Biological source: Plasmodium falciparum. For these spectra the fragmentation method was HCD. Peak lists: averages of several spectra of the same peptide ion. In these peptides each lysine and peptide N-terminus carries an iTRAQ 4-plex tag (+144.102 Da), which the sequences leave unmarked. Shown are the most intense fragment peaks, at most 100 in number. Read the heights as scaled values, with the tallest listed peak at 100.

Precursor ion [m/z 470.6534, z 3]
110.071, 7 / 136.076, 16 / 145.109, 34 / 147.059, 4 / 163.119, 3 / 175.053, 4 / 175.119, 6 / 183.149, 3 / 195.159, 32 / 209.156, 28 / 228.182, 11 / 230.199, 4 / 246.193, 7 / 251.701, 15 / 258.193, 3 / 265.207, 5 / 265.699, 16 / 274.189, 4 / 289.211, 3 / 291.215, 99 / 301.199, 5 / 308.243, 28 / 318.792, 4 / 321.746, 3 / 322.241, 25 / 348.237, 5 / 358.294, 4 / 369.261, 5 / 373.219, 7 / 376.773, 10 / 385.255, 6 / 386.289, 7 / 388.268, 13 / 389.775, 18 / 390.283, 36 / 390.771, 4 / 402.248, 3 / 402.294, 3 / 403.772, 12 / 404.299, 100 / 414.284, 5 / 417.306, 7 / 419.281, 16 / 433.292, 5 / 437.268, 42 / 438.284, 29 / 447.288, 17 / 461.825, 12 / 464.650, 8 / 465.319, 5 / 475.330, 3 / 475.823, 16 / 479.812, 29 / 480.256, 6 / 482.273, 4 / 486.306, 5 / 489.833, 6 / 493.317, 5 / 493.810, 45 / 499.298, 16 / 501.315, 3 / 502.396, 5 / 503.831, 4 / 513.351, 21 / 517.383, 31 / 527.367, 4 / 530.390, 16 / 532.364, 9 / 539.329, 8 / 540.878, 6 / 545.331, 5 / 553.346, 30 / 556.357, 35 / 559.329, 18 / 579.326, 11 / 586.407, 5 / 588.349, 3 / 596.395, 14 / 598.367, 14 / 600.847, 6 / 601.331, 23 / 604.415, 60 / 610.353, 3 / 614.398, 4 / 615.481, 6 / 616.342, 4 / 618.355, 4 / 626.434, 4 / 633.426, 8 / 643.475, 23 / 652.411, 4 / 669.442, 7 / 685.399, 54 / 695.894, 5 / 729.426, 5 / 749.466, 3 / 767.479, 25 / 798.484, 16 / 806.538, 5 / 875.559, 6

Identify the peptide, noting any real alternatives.
  KLLYSLLK: 99%

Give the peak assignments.
136.076 imm(Y), 145.109 intact tag, 209.156 b1++, 265.699 b2++, 274.189 y1-NH3, 291.215 y1, 322.241 b3++, 386.289 y2-H2O, 403.772 b4++, 404.299 y2, 417.306 b1, 438.284 b5-H2O++, 447.288 b5++, 464.650 precursor-H2O+++, 502.396 a2, 503.831 b6++, 517.383 y3, 530.390 b2, 586.407 y4-H2O, 604.415 y4, 615.481 a3, 643.475 b3, 749.466 y5-H2O, 767.479 y5, 806.538 b4, 875.559 b5-H2O

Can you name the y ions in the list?
y1, y2, y3, y4 and y5.

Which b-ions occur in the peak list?
b1, b2, b3, b4, b5 and b6.

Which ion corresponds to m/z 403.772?
m/z 403.772 is due to b4++, that is, the first 4 residues (KLLY), charge 2+.